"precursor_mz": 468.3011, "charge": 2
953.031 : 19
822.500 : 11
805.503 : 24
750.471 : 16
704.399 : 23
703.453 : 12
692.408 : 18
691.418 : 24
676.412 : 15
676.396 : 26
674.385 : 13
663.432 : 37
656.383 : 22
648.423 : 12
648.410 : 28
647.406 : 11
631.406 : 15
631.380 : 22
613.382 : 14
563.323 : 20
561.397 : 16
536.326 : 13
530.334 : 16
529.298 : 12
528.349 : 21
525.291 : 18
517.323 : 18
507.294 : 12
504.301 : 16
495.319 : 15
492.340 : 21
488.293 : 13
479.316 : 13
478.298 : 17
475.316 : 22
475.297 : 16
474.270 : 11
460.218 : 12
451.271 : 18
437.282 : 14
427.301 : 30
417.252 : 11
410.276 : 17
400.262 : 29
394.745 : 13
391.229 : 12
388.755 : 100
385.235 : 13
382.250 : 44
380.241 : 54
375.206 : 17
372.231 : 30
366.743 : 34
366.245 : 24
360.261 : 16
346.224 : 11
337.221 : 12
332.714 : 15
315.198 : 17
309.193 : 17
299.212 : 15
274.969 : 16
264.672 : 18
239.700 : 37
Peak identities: 750.471: y(6), 299.212: b(3), 427.301: b(4), 528.349: b(5), 691.418: b(6), 366.743: y(6)-H2O²⁺, 410.276: b(4)-NH3, 674.385: b(6)-NH3
Suggested sequence: KGLKTYLI
Confidence: 85%
Next best: LGKTYLKL, probability 5%
More than one sequence is compatible with the scan.
Chemical formula: C45H78N10O11; Theoretical neutral mass: 934.5852 Da; Precursor mass error: +2.7 ppm; Share of listed intensity explained: 13%; Cleavages seen: 5 of 7; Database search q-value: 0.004; Precursor neutral mass: 934.588 Da

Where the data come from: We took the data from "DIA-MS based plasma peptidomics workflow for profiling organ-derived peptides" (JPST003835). Sample source (organism): Mus musculus. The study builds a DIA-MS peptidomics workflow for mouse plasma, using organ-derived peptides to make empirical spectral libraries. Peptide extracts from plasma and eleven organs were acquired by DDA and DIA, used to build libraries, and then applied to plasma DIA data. Recorded for this sample: material: plasma; extract: endogenous peptide extract. The samples were not digested with a protease. The instrument was timsTOF HT.